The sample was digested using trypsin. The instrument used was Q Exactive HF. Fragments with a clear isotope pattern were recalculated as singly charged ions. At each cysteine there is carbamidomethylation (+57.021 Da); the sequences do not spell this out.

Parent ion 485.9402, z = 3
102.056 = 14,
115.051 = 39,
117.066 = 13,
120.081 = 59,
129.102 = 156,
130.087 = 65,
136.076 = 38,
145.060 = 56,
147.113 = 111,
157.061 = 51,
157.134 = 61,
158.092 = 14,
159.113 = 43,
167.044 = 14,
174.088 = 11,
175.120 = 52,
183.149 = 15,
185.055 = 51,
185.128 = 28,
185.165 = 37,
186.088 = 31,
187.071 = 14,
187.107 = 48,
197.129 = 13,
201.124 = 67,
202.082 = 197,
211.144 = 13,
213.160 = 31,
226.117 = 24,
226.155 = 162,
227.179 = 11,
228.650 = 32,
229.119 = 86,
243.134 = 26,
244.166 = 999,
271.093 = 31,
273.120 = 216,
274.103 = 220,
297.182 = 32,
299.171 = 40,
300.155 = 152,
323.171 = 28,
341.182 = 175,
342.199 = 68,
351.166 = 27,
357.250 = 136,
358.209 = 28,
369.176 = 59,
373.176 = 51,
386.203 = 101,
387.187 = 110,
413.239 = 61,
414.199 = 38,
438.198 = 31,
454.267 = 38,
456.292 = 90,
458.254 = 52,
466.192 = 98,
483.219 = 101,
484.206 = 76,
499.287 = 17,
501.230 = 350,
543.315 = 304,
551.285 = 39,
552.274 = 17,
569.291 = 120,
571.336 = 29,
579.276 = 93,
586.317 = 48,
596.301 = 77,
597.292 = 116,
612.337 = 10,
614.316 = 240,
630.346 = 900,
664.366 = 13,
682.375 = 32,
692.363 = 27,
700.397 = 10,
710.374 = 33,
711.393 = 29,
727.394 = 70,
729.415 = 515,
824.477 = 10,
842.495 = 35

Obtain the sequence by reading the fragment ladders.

The precursor appears at m/z 485.9402 with charge 3+; its neutral mass is 1454.799 Da.

Take water plus a proton (19.018) as the start and read the y series from the C-terminus:
y1 147.113: +128.095 = K
y2 244.166: +97.053 = P
y3 357.250: +113.084 = L/I
y? 543.315: +186.065 = a gap consistent with W, or A + D, or E + G
y? 630.346: +87.031 = S
y? 729.415: +99.069 = V
y? 842.495: +113.080 = L/I
Interval from the last y ion to the full peptide (MH+): 613.31 = a gap (residues unknown)

b ions: N-terminus first, starting mass one proton (1.007):
b2 202.082: +201.075 = a gap consistent with N + S
b3 273.120: +71.038 = A
b4 386.203: +113.083 = L/I
b5 501.230: +115.027 = D
b6 614.316: +113.086 = L/I
b7 727.394: +113.078 = L/I

From these steps alone: {201.075}ALDLLVS{186.065}LPK. Read L as L or I.

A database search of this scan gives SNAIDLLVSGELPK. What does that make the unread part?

201.075: SN, 201.075 by calculation
186.065: GE, 186.064 by calculation
The whole peptide comes to 1454.798 Da, against 1454.799 measured.

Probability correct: 0.99
Peak identities:
* 147.11 = y(1)
* 244.17 = y(2)
* 357.25 = y(3)
* 543.32 = y(5)
* 630.35 = y(6)
* 729.42 = y(7)
* 842.50 = y(8)
* 202.08 = b(2)
* 273.12 = b(3)
* 386.20 = b(4)
* 501.23 = b(5)
* 614.32 = b(6)
* 727.39 = b(7)
* 129.10 = y(1)-H2O
* 130.09 = y(1)-NH3
* 226.16 = y(2)-H2O
* 612.34 = y(6)-H2O
* 413.24 = y(8)-NH3 2+
* 185.06 = b(2)-NH3
* 369.18 = b(4)-NH3
* 483.22 = b(5)-H2O
* 484.21 = b(5)-NH3
* 596.30 = b(6)-H2O
* 597.29 = b(6)-NH3
* 710.37 = b(7)-NH3
* 174.09 = a(2)
* 358.21 = a(4)
* 586.32 = a(6)
* 117.07 = int. SG-CO
* 145.06 = int. SG
* 157.13 = int. AI-CO
* 158.09 = int. NA-CO
* 159.11 = int. VS-CO
* 183.15 = int. LP-CO
* 185.13 = int. AI
* 185.17 = int. LV-CO
* 186.09 = int. NA
* 187.07 = int. GE
* 187.11 = int. VS
* 201.12 = int. ID-CO
* 211.14 = int. LP
* 213.16 = int. LV
* 229.12 = int. ID
* 243.13 = int. EL
* 274.10 = int. SGE
* 299.17 = int. NAI
* 300.16 = int. AID
* 387.19 = int. SGEL
* 414.20 = int. NAID
* 102.06 = imm. E